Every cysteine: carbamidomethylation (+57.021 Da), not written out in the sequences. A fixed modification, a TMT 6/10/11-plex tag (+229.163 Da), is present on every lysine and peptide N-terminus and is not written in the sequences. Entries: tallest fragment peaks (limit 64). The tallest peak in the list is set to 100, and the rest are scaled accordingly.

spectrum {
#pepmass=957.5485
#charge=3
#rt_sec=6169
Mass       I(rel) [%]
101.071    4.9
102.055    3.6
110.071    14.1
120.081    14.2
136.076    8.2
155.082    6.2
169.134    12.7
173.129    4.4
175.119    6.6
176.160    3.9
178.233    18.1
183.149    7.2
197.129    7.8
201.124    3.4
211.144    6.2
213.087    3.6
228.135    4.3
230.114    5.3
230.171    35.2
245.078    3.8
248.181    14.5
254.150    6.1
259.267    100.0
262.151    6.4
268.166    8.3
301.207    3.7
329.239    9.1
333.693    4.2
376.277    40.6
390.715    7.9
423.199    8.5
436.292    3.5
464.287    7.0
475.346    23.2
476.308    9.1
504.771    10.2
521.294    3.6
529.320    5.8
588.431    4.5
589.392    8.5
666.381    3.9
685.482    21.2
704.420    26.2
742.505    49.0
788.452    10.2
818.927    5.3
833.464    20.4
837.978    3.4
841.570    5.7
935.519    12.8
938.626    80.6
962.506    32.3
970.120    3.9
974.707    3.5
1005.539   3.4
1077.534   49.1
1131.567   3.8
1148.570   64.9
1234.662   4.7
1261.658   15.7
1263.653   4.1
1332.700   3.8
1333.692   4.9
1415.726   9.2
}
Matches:
  VFLDEEN[Deamidated]AIATVQTGIPVGPLVK selected as M+1 - 85%
Mods: deamidation on N7
Chemical formula: C126[13C]8H219N27[15N]2O39
Theoretical neutral mass: 2868.6254 Da
Share of listed intensity explained: 68%
Bonds covered: 17 of 22
Protein match: Uncharacterized FAD-linked oxidoreductase YvdP (yvdP, O06997)
Location: 89-111
Precursor neutral mass: 2869.624 Da (M+1 peak)
Identified fragments:
101.071	immonium Q
102.055	immonium E
120.081	immonium F
155.082	GP internal
169.134	PV-CO internal
173.129	TV-CO internal
183.149	IP-CO internal
197.129	PV internal
201.124	TV internal
211.144	IP internal
228.135	VQ internal
230.114	QT internal
230.171	tag ion
245.078	DE internal
254.150	PVG internal
268.166	GIP internal
329.239	b1
376.277	y1
464.287	PVGPL internal
475.346	y2
476.308	b2
588.431	y3
589.392	b3
685.482	y4
704.420	b4
742.505	y5
833.464	b5
841.570	y6
938.626	y7
962.506	b6
1077.534	b7
1148.570	b8
1261.658	b9
1332.700	b10
1415.726	b11-H2O

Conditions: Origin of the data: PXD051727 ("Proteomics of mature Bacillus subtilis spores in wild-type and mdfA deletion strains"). Sample from Bacillus subtilis PY79. The sample: strain: PY79; material: mature spores; extract: high pH reversed-phase peptide fraction; fraction: 5. Protease for the digest: trypsin. The instrument was Orbitrap Fusion.